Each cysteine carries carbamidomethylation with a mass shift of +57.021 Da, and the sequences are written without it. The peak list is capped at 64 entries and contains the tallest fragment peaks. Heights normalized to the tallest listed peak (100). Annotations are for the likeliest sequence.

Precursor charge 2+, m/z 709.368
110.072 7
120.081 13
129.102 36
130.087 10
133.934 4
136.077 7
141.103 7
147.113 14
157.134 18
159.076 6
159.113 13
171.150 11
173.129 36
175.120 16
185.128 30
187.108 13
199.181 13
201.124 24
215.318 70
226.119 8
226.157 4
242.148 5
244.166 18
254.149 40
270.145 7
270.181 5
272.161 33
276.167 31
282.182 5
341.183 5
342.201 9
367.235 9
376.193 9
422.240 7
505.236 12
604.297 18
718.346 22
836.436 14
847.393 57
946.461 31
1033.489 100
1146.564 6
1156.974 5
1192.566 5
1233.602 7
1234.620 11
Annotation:
a2	157.134
int. AS	159.076
int. SV-CO	159.113
int. SI-CO	173.129
y1	175.120
b2	185.128
int. SV	187.108
int. SI	201.124
a3	244.166
b3-H2O	254.149
b3	272.161
b4-H2O	367.235
y3	376.193
y4	505.236
y5	604.297
y6	718.346
y7	847.393
y8	946.461
y9	1033.489
y10	1146.564
y11	1233.602
Best hit: LASISVENVESNR (0.99)
Formula: C58H100N18O23
Theoretical neutral mass: 1416.7209 Da
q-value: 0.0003
Species: Brachypodium distachyon
Neutral mass: 1416.721 Da

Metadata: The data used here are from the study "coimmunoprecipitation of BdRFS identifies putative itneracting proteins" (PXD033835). Material from Brachypodium distachyon was analysed. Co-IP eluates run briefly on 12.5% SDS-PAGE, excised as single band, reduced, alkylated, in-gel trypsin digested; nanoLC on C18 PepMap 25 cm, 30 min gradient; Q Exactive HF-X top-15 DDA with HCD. Conditions of this sample: material: leaf; health: healthy; extract: co-immunoprecipitation eluate, in-gel trypsin digest. Digestion of the proteins employed trypsin. Fragments with a clear isotope pattern were recalculated as singly charged ions.